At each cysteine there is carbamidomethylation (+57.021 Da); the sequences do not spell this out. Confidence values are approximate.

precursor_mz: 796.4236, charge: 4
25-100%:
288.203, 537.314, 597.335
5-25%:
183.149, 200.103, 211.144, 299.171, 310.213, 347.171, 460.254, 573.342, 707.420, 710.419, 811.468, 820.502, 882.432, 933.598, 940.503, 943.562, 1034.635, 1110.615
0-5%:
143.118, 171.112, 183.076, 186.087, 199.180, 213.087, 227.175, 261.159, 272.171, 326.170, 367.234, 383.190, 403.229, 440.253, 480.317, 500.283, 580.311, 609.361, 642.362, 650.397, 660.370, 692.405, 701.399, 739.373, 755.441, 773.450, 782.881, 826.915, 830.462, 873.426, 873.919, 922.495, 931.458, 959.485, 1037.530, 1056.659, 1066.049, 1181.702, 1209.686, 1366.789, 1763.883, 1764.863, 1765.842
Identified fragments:
288.203 → y_2 +LR
403.229 → y_3 +D
500.283 → y_4 +P
597.335 → y_5 +P
299.171 → y_5²⁺
710.419 → y_6 +L
811.468 → y_7 +T
940.503 → y_8 +E
1110.615 → y_10 +GI
1209.686 → y_11 +V
200.103 → b_2 +AQ
347.171 → b_3 +F
460.254 → b_4 +L
573.342 → b_5 +I
701.399 → b_6 +Q
959.485 → b_8 +EE
739.373 → b_12²⁺
882.432 → b_15²⁺ +TGQ
580.311 → y_5-NH3
692.405 → y_6-H2O
922.495 → y_8-H2O
183.076 → b_2-NH3
873.426 → b_15-H2O²⁺
873.919 → b_15-NH3²⁺
143.118 → int GI-CO
171.112 → int GI
183.149 → int PL-CO
186.087 → int GQ
199.180 → int LI-CO
211.144 → int PL
213.087 → int PD
227.175 → int LI
261.159 → int FL
310.213 → int PLV
326.170 → int PDL
367.234 → int PLVG
480.317 → int PLVGI
609.361 → int PLVGIE
Peptide call: AQFLIQEEFNKETGQPLVGIETLPPDLR
Match probability: 99%
Chemical formula: C144H228N36O45; Theoretical neutral mass: 3181.6659 Da; Error: -0.2 ppm; Matched intensity: 69%; Bond coverage: 17 of 27; Residues whose order the peaks leave open: A1-Q2, F9-E12, T13-Q15, P16-L17, G19-I20, L27-R28

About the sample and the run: The sample was obtained from Homo sapiens. Protein cleavage by trypsin. The experiment used HCD for fragmentation.